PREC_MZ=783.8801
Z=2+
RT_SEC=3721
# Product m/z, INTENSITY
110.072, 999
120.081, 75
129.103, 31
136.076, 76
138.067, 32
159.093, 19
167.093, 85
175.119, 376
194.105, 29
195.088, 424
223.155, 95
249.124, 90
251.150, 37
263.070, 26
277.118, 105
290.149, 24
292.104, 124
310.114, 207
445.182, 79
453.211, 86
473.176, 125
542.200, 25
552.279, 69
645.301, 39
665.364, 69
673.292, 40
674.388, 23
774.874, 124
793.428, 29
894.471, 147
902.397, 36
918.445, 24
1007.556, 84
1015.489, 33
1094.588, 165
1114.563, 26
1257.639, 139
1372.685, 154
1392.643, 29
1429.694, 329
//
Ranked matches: {"HGDYSLTQIVYDR": "99%"}
Formula: C69H103N19O23 | Theoretical neutral mass: 1565.7474 Da | Bond coverage: 12 of 12 | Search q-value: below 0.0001 | Stretches of unproven order: none
Identified fragments:
110.072 → imm H
136.076 → imm Y
167.093 → a2
175.119 → y1
195.088 → b2
290.149 → y2
292.104 → b3-H2O
310.114 → b3
445.182 → a4
453.211 → y3
473.176 → b4
542.200 → b5-H2O
552.279 → y4
645.301 → a6
665.364 → y5
673.292 → b6
774.874 → p-H2O^2
793.428 → y6
894.471 → y7
902.397 → b8
1007.556 → y8
1015.489 → b9
1094.588 → y9
1114.563 → b10
1257.639 → y10
1372.685 → y11
1392.643 → b12
1429.694 → y12

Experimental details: The sample is from Paracoccus denitrificans PD1222. Sample conditions: strain: PD1222; material: cells; time: mid-exponential phase; extract: SDS lysate, tryptic peptides (SP3). The peptides result from digestion with trypsin. What were the spectra measured on? Q Exactive.